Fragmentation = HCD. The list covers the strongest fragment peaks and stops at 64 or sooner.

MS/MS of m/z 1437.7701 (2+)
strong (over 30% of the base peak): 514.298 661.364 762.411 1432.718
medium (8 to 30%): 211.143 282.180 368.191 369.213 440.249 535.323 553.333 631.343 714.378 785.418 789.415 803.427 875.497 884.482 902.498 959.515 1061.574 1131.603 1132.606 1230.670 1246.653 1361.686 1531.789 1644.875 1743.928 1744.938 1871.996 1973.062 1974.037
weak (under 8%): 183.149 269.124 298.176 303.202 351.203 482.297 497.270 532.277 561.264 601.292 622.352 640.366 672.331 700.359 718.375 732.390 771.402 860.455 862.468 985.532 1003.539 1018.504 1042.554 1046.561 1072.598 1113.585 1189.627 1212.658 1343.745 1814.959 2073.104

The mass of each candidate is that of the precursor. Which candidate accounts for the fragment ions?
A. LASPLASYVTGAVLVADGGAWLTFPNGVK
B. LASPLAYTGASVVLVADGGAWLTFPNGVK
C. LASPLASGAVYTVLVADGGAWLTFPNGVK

A
Looking at matched b and y ions, we get 27 for A, 20 for B and 21 for C.

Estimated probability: 98%
Matched peaks: 183.15 internal PL-CO; 211.14 internal PL; 269.12 internal PNG; 282.18 internal PLA; 298.18 internal SPL; 303.20 y3+; 351.20 b4-H2O+; 368.19 internal PNGV; 369.21 b4+; 482.30 b5+; 497.27 y5-NH3+; 514.30 y5+; 532.28 internal PLASY; 535.32 b6-H2O+; 553.33 b6+; 622.35 b7-H2O+; 631.34 internal PLASYV; 640.37 b7+; 661.36 y6+; 762.41 y7+; 785.42 b8-H2O+; 803.43 b8+; 875.50 y8+; 884.48 b9-H2O+; 902.50 b9+; 985.53 b10-H2O+; 1003.54 b10+; 1042.55 b11-H2O+; 1061.57 y9+; 1113.59 b12-H2O+; 1131.60 b12+; 1132.61 y10+; 1189.63 y11+; 1212.66 b13-H2O+; 1230.67 b13+; 1246.65 y12+; 1343.75 b14+; 1361.69 y13+; 1432.72 y14+; 1531.79 y15+; 1644.88 y16+; 1743.93 y17+; 1744.94 y17+ M+1; 1814.96 y18+; 1872.00 y19+; 1973.06 y20+